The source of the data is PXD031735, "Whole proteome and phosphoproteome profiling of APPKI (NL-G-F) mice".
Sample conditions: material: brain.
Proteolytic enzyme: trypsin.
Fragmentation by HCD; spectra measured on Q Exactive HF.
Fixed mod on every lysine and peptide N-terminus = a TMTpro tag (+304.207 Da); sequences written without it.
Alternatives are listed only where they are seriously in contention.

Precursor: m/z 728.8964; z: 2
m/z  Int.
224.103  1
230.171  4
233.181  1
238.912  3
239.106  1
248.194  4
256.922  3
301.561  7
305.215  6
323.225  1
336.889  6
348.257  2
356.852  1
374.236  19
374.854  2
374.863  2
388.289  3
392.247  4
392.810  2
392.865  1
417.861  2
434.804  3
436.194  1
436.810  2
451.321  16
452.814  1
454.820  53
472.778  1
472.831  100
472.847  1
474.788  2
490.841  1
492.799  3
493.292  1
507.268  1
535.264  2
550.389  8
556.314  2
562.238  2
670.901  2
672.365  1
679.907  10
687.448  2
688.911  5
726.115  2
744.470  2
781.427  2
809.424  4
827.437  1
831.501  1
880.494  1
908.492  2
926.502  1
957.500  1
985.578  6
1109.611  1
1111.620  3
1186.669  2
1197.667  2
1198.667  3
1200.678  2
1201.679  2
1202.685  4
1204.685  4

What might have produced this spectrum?
S(ph)PGSGHVK
Assignment confidence: 99%

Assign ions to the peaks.
- intact tag, 305.22
- y(1), 451.32
- y(7) 2+, 493.29
- y(2), 550.39
- b(5)-H3PO4, 672.37
- precursor-H3PO4 2+, 679.91
- y(3), 687.45
- y(4), 744.47
- b(6)-H3PO4, 809.42
- y(5), 831.50
- b(7)-H3PO4, 908.49
- y(7), 985.58